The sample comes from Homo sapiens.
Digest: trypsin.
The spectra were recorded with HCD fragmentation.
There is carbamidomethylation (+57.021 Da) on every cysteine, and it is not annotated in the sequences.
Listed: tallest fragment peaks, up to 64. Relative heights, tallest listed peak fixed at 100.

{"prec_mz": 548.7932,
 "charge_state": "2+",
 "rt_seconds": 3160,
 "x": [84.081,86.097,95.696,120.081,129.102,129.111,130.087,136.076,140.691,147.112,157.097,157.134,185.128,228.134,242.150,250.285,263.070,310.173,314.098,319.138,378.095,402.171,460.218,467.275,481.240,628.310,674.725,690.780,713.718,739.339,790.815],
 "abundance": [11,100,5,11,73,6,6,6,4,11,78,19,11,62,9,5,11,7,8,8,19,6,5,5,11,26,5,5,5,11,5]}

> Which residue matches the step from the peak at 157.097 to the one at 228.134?
Subtraction gives 71.037, which matches the residue mass of alanine (A) (71.037).

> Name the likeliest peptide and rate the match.
(+43.01)-LAIQFGNYK
Assignment confidence: 0.99

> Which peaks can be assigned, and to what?
147.112  y1
310.173  y2
481.240  y4
628.310  y5
157.097  b1
228.134  b2
130.087  y1-NH3
739.339  y6-NH3
129.102  a1
157.134  int. AI-CO
185.128  int. AI
242.150  int. IQ
319.138  int. FGN
84.081  imm K-NH3
86.097  imm L/I
120.081  imm F
136.076  imm Y

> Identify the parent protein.
Biglycan (BGN, P21810), residues 359 to 367.

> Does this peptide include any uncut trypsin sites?
No.

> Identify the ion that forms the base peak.
You are looking at imm L/I at m/z 86.097, which corresponds to the immonium ion of leucine or isoleucine.

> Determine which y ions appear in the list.
y1, y2, y4 and y5.